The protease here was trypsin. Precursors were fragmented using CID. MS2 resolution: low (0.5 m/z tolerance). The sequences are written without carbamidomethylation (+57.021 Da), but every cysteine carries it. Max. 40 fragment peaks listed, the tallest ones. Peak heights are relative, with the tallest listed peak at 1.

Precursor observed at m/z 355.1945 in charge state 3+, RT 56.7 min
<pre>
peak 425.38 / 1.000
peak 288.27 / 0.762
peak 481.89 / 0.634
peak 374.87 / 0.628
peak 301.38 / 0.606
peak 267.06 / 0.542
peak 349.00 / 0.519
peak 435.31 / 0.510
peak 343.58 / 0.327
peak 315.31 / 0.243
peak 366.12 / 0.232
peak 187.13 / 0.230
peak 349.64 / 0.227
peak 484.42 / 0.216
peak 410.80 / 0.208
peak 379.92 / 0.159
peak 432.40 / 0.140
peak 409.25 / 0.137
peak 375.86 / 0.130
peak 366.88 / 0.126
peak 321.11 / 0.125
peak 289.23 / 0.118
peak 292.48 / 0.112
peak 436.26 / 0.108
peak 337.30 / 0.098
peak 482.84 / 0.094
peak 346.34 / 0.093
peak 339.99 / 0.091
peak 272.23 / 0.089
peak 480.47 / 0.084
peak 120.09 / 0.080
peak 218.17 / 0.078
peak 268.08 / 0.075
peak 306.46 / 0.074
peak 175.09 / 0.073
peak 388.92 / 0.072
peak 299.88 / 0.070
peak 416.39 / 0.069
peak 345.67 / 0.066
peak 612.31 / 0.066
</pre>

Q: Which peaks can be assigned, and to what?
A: 120.09 imm F | 175.09 y1 | 187.13 a2 | 218.17 y3++ | 288.27 y2 | 299.88 y4++ | 315.31 b5++ | 379.92 b6-H2O++ | 388.92 b6++ | 416.39 y6-H2O++ | 425.38 y6++ | 435.31 y3 | 436.26 y3 isotope | 481.89 y7++ | 612.31 b5-NH3

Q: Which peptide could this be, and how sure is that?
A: TIHNYFLR, 99%